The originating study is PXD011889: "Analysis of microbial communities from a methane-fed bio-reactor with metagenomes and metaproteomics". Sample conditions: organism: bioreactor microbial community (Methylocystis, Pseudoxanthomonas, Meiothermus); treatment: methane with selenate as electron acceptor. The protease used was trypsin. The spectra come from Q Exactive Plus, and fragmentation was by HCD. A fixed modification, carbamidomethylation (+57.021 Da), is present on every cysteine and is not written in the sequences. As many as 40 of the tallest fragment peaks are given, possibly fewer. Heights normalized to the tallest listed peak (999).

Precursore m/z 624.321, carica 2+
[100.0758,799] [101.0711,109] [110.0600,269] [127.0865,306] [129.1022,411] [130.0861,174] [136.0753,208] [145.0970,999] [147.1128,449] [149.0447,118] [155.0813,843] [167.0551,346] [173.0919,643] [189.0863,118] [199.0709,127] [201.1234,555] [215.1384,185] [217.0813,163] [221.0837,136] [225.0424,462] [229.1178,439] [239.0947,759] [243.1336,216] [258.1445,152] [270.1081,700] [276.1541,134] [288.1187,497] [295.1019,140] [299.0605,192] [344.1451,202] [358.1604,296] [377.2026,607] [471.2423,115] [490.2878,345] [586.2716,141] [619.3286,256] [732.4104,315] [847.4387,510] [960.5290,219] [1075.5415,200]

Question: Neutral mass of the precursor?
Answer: Neutral mass = 2 × (m/z − 1.00728) = 1246.627 Da.

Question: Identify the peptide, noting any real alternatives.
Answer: ATDLDLEITEK
Confidence: confident

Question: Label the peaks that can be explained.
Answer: y1-H2O 129.10, y1-NH3 130.09, a2 145.10, y1 147.11, b2-H2O 155.08, b2 173.09, TD-CO internal 189.09, TD-H2O internal 199.07, DL-CO internal 201.12, IT internal 215.14, TD internal 217.08, DL internal 229.12, LE internal 243.13, y2-H2O 258.14, b3-H2O 270.11, y2 276.15, b3 288.12, DLD internal 344.15, DLE internal 358.16, y3 377.20, LDLE internal 471.24, y4 490.29, y5 619.33, y6 732.41, y7 847.44, y8 960.53, y9 1075.54

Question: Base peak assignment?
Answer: m/z 145.0970 is identified as a2, representing the first 2 residues (AT), charge 1+, minus CO.

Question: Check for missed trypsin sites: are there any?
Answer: No missed sites.

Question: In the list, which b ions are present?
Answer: b2 and b3.